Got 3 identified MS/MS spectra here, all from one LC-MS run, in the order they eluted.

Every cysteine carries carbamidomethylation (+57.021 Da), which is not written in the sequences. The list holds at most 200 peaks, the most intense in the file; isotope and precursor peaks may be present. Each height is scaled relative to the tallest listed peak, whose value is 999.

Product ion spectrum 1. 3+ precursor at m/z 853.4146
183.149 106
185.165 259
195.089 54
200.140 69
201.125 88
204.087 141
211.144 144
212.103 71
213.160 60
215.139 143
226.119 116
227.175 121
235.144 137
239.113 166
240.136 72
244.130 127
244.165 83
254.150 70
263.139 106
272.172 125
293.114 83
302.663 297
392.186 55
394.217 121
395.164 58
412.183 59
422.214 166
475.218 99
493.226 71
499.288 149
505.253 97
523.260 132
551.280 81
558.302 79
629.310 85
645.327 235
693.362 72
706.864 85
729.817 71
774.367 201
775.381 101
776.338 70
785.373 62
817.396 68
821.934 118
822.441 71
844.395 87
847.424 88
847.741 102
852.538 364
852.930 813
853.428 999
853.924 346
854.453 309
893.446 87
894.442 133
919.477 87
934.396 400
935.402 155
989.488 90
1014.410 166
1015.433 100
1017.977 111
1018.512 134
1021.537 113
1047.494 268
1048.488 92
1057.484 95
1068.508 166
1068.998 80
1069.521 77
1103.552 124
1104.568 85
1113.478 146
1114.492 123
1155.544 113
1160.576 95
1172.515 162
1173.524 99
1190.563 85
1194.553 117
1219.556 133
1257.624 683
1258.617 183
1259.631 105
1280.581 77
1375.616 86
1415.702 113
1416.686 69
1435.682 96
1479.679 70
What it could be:
* GNLHTFNCIDKPLLCESASQPR selected as M+1, probability 99%
Monoisotopic mass: 2556.2213 Da
Stretches of unproven order: G1-H4, F6-I9, S19-Q20, P21-R22
Fragment ions:
| m/z | ion |
|---|---|
| 272.172 | y2 |
| 244.130 | y4^2 |
| 558.302 | y5 |
| 645.327 | y6 |
| 774.367 | y7 |
| 934.396 | y8 |
| 1047.494 | y9 |
| 1160.576 | y10 |
| 1257.624 | y11 |
| 629.310 | y11^2 |
| 693.362 | y12^2 |
| 1017.977 | y17^2 |
| 1068.508 | y18^2 |
| 422.214 | b4 |
| 523.260 | b5 |
| 1057.484 | b9 |
| 1172.515 | b10 |
| 505.253 | b5-H2O |
| 394.217 | a4 |
| 935.402 | y8 iso1 |
| 1173.524 | b10 iso1 |
| 1258.617 | y11 iso1 |
| 1259.631 | y11 iso2 |

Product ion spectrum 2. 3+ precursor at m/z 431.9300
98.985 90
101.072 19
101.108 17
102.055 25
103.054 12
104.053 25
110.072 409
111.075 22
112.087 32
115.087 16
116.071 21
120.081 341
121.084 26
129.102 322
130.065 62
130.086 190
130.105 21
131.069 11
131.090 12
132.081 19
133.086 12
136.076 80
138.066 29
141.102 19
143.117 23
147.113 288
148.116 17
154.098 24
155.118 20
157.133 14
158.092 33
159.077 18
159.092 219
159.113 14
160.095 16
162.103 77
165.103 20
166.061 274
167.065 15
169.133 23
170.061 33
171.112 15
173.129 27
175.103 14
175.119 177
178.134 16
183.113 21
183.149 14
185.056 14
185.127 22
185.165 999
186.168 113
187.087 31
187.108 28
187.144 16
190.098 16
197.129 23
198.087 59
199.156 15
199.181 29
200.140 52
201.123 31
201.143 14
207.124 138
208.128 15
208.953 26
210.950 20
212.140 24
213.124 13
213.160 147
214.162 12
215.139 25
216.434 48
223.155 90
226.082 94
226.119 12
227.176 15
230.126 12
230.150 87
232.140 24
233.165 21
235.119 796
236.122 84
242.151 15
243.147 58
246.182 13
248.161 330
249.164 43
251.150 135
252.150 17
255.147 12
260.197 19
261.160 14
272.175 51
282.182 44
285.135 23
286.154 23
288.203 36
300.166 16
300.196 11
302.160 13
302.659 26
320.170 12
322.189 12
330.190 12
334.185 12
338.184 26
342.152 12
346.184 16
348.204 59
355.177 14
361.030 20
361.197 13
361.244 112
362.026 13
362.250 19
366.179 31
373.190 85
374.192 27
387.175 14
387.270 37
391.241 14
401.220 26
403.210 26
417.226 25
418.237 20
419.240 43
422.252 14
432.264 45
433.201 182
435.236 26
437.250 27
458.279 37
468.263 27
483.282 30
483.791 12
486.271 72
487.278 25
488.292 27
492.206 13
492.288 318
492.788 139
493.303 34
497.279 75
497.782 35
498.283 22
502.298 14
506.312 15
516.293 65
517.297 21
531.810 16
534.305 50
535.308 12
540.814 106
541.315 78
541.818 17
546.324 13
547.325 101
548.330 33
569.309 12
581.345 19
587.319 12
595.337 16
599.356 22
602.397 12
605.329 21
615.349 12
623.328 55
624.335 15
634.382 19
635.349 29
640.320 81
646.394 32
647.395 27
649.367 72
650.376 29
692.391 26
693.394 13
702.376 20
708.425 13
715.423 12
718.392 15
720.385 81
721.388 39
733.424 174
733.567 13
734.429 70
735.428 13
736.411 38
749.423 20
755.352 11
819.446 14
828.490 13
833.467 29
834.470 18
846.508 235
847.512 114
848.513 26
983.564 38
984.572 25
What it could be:
* LVPHLSVWITK selected as M+1, probability 99%
Monoisotopic mass: 1291.7652 Da
Stretches of unproven order: L1-V2
Fragment ions:
| m/z | ion |
|---|---|
| 147.113 | y1 |
| 248.161 | y2 |
| 361.244 | y3 |
| 547.325 | y4 |
| 646.394 | y5 |
| 733.424 | y6 |
| 846.508 | y7 |
| 983.564 | y8 |
| 492.288 | y8^2 |
| 540.814 | y9^2 |
| 213.160 | b2 |
| 129.102 | y1-H2O |
| 130.086 | y1-NH3 |
| 230.150 | y2-H2O |
| 116.071 | y2-NH3^2 |
| 483.282 | y8-H2O^2 |
| 531.810 | y9-H2O^2 |
| 581.345 | y10-H2O^2 |
| 185.165 | a2 |
| 159.113 | SV-CO internal |
| 169.133 | VP-CO internal |
| 173.129 | LS-CO internal |
| 183.113 | LS-H2O internal |
| 187.108 | SV internal |
| 187.144 | IT-CO internal |
| 197.129 | VP internal |
| 201.123 | LS internal |
| 207.124 | PH-CO internal |
| 215.139 | IT internal |
| 223.155 | HL-CO internal |
| 235.119 | PH internal |
| 251.150 | HL internal |
| 286.154 | VW internal |
| 320.170 | HLS-H2O internal |
| 334.185 | VPH internal |
| 338.184 | HLS internal |
| 348.204 | PHL internal |
| 355.177 | SVW-H2O internal |
| 373.190 | SVW internal |
| 401.220 | WIT internal |
| 435.236 | PHLS internal |
| 437.250 | HLSV internal |
| 486.271 | LSVW internal |
| 534.305 | PHLSV internal |
| 720.385 | PHLSVW internal |
| 101.108 | imm. K |
| 110.072 | imm. H |
| 159.092 | imm. W |
| 111.075 | imm. H iso1 |
| 130.105 | y1-H2O iso1 |
| 131.090 | y1-NH3 iso1 |
| 148.116 | y1 iso1 |
| 160.095 | imm. W iso1 |
| 186.168 | a2 iso1 |
| 208.128 | PH-CO internal iso1 |
| 214.162 | b2 iso1 |
| 236.122 | PH internal iso1 |
| 249.164 | y2 iso1 |
| 362.250 | y3 iso1 |
| 374.192 | SVW internal iso1 |
| 487.278 | LSVW internal iso1 |
| 492.788 | y8^2 iso1 |
| 535.308 | PHLSV internal iso1 |
| 541.315 | y9^2 iso1 |
| 541.818 | y9^2 iso2 |
| 548.330 | y4 iso1 |
| 647.395 | y5 iso1 |
| 721.388 | PHLSVW internal iso1 |
| 734.429 | y6 iso1 |
| 735.428 | y6 iso2 |
| 847.512 | y7 iso1 |
| 848.513 | y7 iso2 |
| 984.572 | y8 iso1 |

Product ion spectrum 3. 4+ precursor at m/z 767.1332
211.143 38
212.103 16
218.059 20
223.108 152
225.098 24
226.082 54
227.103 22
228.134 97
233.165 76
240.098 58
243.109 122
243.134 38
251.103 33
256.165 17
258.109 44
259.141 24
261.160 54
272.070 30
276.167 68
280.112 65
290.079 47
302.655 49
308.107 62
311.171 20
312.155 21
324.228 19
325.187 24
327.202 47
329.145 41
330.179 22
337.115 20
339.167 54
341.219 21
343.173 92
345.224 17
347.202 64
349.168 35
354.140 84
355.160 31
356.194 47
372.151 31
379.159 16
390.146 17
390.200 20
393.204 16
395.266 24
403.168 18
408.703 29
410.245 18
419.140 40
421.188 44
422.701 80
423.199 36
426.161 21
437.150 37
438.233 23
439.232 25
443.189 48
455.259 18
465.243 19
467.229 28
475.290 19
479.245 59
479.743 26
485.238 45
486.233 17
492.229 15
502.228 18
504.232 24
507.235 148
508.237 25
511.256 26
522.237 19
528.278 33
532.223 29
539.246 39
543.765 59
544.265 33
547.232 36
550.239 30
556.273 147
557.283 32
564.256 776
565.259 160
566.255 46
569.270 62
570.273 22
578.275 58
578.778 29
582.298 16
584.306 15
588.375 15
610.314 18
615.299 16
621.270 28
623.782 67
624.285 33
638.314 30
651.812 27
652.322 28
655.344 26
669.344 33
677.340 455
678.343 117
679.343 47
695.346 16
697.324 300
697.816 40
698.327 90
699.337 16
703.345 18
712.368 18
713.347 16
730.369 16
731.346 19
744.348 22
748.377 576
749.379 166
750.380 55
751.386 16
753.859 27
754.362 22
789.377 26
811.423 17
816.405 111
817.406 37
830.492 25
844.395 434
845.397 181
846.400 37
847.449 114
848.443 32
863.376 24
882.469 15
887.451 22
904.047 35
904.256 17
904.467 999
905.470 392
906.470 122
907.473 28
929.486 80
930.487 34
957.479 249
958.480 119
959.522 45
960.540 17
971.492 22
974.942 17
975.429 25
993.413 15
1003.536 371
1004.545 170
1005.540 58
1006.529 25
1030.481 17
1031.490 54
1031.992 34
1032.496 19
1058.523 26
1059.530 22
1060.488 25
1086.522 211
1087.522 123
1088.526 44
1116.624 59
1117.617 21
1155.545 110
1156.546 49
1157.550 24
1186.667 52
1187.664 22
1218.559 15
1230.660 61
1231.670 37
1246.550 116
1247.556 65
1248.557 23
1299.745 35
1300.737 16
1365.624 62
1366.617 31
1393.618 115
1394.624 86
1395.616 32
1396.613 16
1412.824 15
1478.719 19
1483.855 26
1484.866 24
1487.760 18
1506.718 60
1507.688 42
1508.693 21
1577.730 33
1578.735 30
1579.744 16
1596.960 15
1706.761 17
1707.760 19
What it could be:
* DARPEQFIECFIAEQNLVGVAIGCATR selected as M+1, probability 99%
Monoisotopic mass: 3063.4906 Da
Stretches of unproven order: D1-R3, P4-E5, E14-Q15, T26-R27
Fragment ions:
| m/z | ion |
|---|---|
| 276.167 | y2 |
| 347.202 | y3 |
| 507.235 | y4 |
| 564.256 | y5 |
| 677.340 | y6 |
| 748.377 | y7 |
| 847.449 | y8 |
| 904.467 | y9 |
| 1003.536 | y10 |
| 1116.624 | y11 |
| 1230.660 | y12 |
| 1487.760 | y14 |
| 343.173 | b3 |
| 569.270 | b5 |
| 697.324 | b6 |
| 349.168 | b6^2 |
| 844.395 | b7 |
| 422.701 | b7^2 |
| 957.479 | b8 |
| 479.245 | b8^2 |
| 1086.522 | b9 |
| 543.765 | b9^2 |
| 1246.550 | b10 |
| 623.782 | b10^2 |
| 1393.618 | b11 |
| 1506.718 | b12 |
| 753.859 | b12^2 |
| 1577.730 | b13 |
| 789.377 | b13^2 |
| 974.942 | b16^2 |
| 1031.490 | b17^2 |
| 259.141 | y2-NH3 |
| 330.179 | y3-NH3 |
| 547.232 | y5-NH3 |
| 730.369 | y7-H2O |
| 731.346 | y7-NH3 |
| 887.451 | y9-NH3 |
| 212.103 | b4-NH3^2 |
| 816.405 | a7 |
| 929.486 | a8 |
| 1058.523 | a9 |
| 1218.559 | a10 |
| 1365.624 | a11 |
| 1478.719 | a12 |
| 218.059 | GC internal |
| 227.103 | PE internal |
| 228.134 | NL internal |
| 233.165 | FI-CO internal |
| 240.098 | EQ-H2O internal |
| 243.109 | QN internal |
| 243.134 | IE internal |
| 256.165 | VGV internal |
| 258.109 | EQ internal |
| 261.160 | FI internal |
| 272.070 | EC-H2O internal |
| 280.112 | CF-CO internal |
| 290.079 | EC internal |
| 308.107 | CF internal |
| 327.202 | NLV internal |
| 329.145 | AEQ internal |
| 341.219 | GVAI internal |
| 354.140 | EQN-H2O internal |
| 355.160 | PEQ internal |
| 356.194 | QNL internal |
| 372.151 | EQN internal |
| 390.146 | GCAT internal |
| 390.200 | FIE internal |
| 403.168 | IEC internal |
| 419.140 | ECF-H2O internal |
| 421.188 | CFI internal |
| 437.150 | ECF internal |
| 443.189 | AEQN internal |
| 455.259 | QNLV internal |
| 485.238 | EQNL internal |
| 492.229 | CFIA internal |
| 502.228 | PEQF internal |
| 423.199 | b7^2 iso1 |
| 479.743 | b8^2 iso1 |
| 508.237 | y4 iso1 |
| 544.265 | b9^2 iso1 |
| 565.259 | y5 iso1 |
| 570.273 | b5 iso1 |
| 624.285 | b10^2 iso1 |
| 678.343 | y6 iso1 |
| 679.343 | y6 iso2 |
| 698.327 | b6 iso1 |
| 699.337 | b6 iso2 |
| 749.379 | y7 iso1 |
| 750.380 | y7 iso2 |
| 751.386 | y7 iso3 |
| 754.362 | b12^2 iso1 |
| 817.406 | a7 iso1 |
| 845.397 | b7 iso1 |
| 846.400 | b7 iso2 |
| 905.470 | y9 iso1 |
| 906.470 | y9 iso2 |
| 907.473 | y9 iso3 |
| 930.487 | a8 iso1 |
| 958.480 | b8 iso1 |
| 1004.545 | y10 iso1 |
| 1005.540 | y10 iso2 |
| 1031.992 | b17^2 iso1 |
| 1032.496 | b17^2 iso2 |
| 1059.530 | a9 iso1 |
| 1087.522 | b9 iso1 |
| 1088.526 | b9 iso2 |
| 1231.670 | y12 iso1 |
| 1247.556 | b10 iso1 |
| 1248.557 | b10 iso2 |
| 1366.617 | a11 iso1 |
| 1394.624 | b11 iso1 |
| 1395.616 | b11 iso2 |
| 1396.613 | b11 iso3 |
| 1578.735 | b13 iso1 |
| 1579.744 | b13 iso2 |

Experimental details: The sample was taken from Echinococcus multilocularis. The sample: material: metacestode vesicle tissue; method: nanoLC C18, Q Exactive, data-dependent label-free. The enzyme used for digestion was trypsin. Dissociation method: HCD.